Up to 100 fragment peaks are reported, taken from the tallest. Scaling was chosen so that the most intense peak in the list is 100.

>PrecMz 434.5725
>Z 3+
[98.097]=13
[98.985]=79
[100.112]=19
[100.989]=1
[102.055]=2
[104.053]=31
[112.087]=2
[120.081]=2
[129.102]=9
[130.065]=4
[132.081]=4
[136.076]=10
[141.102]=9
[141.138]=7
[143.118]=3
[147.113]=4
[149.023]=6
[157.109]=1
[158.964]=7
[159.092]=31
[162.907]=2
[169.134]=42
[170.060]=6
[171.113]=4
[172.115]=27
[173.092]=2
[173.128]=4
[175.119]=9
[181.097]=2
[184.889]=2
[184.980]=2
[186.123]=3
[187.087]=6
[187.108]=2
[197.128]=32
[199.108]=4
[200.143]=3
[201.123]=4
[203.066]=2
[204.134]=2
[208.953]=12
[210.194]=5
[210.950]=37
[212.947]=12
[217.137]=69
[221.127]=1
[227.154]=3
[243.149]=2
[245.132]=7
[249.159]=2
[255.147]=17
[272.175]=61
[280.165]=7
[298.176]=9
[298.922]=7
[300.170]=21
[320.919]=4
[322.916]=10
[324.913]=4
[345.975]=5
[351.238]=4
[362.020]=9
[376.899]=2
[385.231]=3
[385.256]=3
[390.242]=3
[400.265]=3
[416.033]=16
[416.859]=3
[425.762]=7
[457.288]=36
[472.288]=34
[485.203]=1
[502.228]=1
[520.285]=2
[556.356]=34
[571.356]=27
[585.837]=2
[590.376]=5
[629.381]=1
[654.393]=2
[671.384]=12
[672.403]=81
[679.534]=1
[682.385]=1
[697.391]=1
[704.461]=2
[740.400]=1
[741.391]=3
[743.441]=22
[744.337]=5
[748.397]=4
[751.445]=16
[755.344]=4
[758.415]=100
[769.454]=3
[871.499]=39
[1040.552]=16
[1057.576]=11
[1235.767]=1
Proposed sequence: MLWISDVGKPR
P(correct): 99%
Precursor mass error: -0.4 ppm; Intensity explained: 40%; Cleavages seen: 10 of 10; Species: Candidatus Nitrosocaldus; Residues the ladder does not order: none
Labelled peaks: imm(M) = 104.053, imm(R-NH3) = 112.087, y1-H2O = 157.109, imm(W) = 159.092, y1 = 175.119, a2 = 217.137, b2 = 245.132, y2-NH3 = 255.147, y2 = 272.175, y3 = 400.265, y4 = 457.288, internal WISD = 502.228, y9-H2O++ = 520.285, y5 = 556.356, y10++ = 585.837, y6 = 671.384, y7-H2O = 740.400, y7-NH3 = 741.391, y7 = 758.415, y8 = 871.499, y9-NH3 = 1040.552, y9 = 1057.576

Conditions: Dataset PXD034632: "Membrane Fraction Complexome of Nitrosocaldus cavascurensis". Taxon: Candidatus Nitrosocaldus cavascurensis. Recorded for this sample: material: cell membrane fraction; medium: freshwater medium with 1 mM ammonium chloride and 1 mM pyruvate; setting: bioreactor batch culture at 68 °C, pH 7.0; extract: n-dodecyl-beta-D-maltoside solubilized membrane proteins, blue-native PAGE gel bands. The sample was digested using trypsin. Instrument used: Q Exactive HF. Fragment peaks have been charge-reduced to 1+ wherever their charge could be determined.